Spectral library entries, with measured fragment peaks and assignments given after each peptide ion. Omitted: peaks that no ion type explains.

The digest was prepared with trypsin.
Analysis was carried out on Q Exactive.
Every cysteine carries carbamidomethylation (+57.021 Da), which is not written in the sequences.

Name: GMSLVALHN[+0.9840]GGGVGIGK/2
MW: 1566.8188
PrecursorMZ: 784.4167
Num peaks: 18
110.069 74 imm(H)
129.103 72 y1-H2O
147.113 35 y1
161.073 13 a2
185.128 12 internal-AL
189.069 23 b2
201.123 17 internal-SL
204.134 100 y2
258.091 26 b3-H2O
276.101 59 b3
322.188 11 internal-ALH
371.174 17 b4-H2O
374.242 26 y4
448.730 14 y10++
644.373 75 y8
759.393 79 y9
896.458 22 y10
1080.580 20 y12
Estimated probability: 99%

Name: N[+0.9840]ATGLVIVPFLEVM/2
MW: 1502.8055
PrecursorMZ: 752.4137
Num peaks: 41
102.054 25 imm(E)
104.054 16 imm(M)
120.081 28 imm(F)
150.059 80 y1
159.077 31 a2
185.165 9 internal-LV-CO
187.072 20 b2
201.125 18 internal-EV-CO
213.160 8 internal-LV
215.139 7 internal-LE-CO
217.134 59 internal-PF-CO
229.119 8 internal-EV
233.165 5 internal-FL-CO
243.135 35 internal-LE
245.129 100 internal-PF
249.127 56 y2
254.150 4 internal-TGL-H2O
261.160 6 internal-FL
270.108 4 b3-H2O
270.182 13 internal-GLV
272.162 31 internal-TGL
288.120 14 b3
327.130 18 b4-H2O
342.205 7 internal-LEV
345.142 19 b4
358.214 54 internal-PFL
371.231 27 internal-TGLV
390.204 9 internal-FLE
430.232 38 a5
440.215 22 b5-H2O
457.280 4 internal-IVPF
458.227 70 b5
487.258 93 internal-PFLE
529.300 29 a6
539.283 33 b6-H2O
557.295 100 b6
586.322 30 internal-PFLEV
642.384 7 a7
652.366 25 b7-H2O
670.378 73 b7
769.451 44 b8
Estimated probability: 98%

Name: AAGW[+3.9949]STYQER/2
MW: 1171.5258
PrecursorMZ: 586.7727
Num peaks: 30
101.071 5 imm(Q)
112.088 2 imm(R-NH3)
115.087 40 a2
129.066 4 internal-AG
136.076 18 imm(Y)
143.082 40 b2
158.092 7 y1-NH3
175.120 27 y1
189.087 2 internal-ST
200.104 8 b3
248.104 13 internal-GW[+3.9949]
258.110 2 internal-QE
287.136 4 y2-NH3
292.130 6 internal-YQ
304.162 9 y2
319.141 4 internal-AGW[+3.9949]
415.193 5 y3-NH3
421.173 1 internal-YQE
432.223 12 y3
578.257 4 b6
595.284 32 y4
678.319 2 y5-H2O
696.333 35 y5
765.349 8 y6-H2O
783.365 100 y6
955.428 2 y7-H2O
956.408 9 y7-NH3
973.434 9 y7
1012.439 4 y8-H2O
1030.462 23 y8
Estimated probability: 90%